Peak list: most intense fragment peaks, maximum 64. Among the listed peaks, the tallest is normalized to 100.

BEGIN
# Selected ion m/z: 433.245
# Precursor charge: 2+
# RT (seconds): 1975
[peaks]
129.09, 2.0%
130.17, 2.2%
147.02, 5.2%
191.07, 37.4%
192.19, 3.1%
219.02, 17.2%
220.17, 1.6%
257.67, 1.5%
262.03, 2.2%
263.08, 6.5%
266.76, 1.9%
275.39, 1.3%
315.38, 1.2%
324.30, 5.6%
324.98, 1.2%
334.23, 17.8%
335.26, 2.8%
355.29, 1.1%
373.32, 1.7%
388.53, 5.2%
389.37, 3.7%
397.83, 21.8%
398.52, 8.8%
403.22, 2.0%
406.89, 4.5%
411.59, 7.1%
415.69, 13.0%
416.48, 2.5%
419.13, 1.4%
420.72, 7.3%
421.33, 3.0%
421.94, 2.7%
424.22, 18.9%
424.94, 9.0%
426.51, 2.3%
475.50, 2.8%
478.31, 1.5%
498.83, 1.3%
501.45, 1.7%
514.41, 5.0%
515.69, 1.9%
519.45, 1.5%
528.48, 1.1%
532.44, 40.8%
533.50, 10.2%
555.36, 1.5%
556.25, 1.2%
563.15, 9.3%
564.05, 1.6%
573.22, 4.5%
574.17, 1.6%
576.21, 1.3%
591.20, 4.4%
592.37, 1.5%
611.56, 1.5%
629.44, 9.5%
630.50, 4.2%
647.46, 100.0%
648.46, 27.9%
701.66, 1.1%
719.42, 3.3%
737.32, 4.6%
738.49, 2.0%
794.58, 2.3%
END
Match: AFDGSLKK
Reliability: high
Not ruled out: none
Mods: none | Molecular formula: C39H64N10O12 | Intensity explained: 73% | Bonds covered: 7 of 7 | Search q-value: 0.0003 | Neutral mass: 864.475 Da
Ions assigned: 129.09 [y1-18]; 130.17 [y1-17]; 147.02 [y1]; 191.07 [a2]; 219.02 [b2]; 324.30 [y6^2]; 334.23 [b3]; 388.53 [y3]; 397.83 [y7^2]; 424.22 [precursor-18^2]; 475.50 [y4]; 514.41 [y5-18]; 532.44 [y5]; 533.50 [y5 M+1]; 573.22 [b6-18]; 574.17 [b6-18 M+1]; 591.20 [b6]; 592.37 [b6 M+1]; 629.44 [y6-18]; 647.46 [y6]; 648.46 [y6 M+1]; 719.42 [b7]; 794.58 [y7]

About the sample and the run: Sample conditions: material: root nodule bacteroids. Proteins were cut into peptides with trypsin. Data were collected with CID fragmentation on LTQ Orbitrap. Fragment tolerance: 0.5 m/z.